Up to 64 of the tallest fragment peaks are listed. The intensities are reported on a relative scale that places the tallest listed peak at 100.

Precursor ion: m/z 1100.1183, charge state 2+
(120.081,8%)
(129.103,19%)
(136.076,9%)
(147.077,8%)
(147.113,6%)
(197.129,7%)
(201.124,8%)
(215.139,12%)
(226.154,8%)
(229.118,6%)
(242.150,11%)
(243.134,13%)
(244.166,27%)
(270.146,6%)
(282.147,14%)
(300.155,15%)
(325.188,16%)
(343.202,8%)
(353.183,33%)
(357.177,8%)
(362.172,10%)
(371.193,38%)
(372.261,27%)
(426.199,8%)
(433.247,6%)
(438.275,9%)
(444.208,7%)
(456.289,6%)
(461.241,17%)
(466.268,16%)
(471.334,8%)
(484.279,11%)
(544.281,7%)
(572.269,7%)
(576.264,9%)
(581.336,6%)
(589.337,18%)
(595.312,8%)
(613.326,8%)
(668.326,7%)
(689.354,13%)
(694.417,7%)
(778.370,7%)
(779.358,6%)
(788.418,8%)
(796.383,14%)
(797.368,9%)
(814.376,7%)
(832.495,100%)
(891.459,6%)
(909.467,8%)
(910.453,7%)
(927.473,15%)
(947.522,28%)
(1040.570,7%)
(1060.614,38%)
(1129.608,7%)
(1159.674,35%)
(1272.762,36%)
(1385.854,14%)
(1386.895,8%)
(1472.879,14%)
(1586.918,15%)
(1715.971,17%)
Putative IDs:
#1 EIGAIENSLLVLDPTYVKPK [high]
Modifications: none
Monoisotopic mass: 2198.2198 Da
Share of listed intensity explained: 79%
Bonds covered: 16 of 19
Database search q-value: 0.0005
From protein: Nuclear segregation protein BFR1 (BFR1, P38934)
Protein positions: 288-307
Residues the ladder does not order: E1-I2, P14-Y16
Marked peaks: 129.103 y1-H2O, 136.076 Y immonium, 147.113 y1, 201.124 internal-SL, 215.139 a2, 226.154 y2-H2O, 229.118 internal-LD, 242.150 internal-IGA, 243.134 b2, 244.166 y2, 282.147 b3-H2O, 300.155 b3, 353.183 b4-H2O, 357.177 internal-IEN, 362.172 internal-PTY, 371.193 b4, 372.261 y3, 444.208 internal-IENS, 461.241 internal-PTYV, 466.268 b5-H2O, 471.334 y4, 484.279 b5, 589.337 internal-PTYVK, 595.312 b6-H2O, 613.326 b6, 796.383 b8-H2O, 797.368 b8-NH3, 832.495 y7, 909.467 b9-H2O, 910.453 b9-NH3, 927.473 b9, 947.522 y8, 1040.570 b10, 1060.614 y9, 1159.674 y10, 1272.762 y11, 1385.854 y12, 1472.879 y13, 1586.918 y14, 1715.971 y15

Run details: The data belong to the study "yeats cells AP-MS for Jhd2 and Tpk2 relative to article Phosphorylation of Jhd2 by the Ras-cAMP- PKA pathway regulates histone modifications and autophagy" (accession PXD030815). Species sampled: Saccharomyces cerevisiae. Experimental condition: material: affinity-purified protein complexes from cell lysate; medium: YPD rich medium; time: grown to OD600 1.0; extract: anti-FLAG or IgG bead affinity purification, on-bead trypsin digest. Digestion of the proteins employed trypsin. Tandem mass spectra were obtained on Q Exactive HF by means of HCD fragmentation.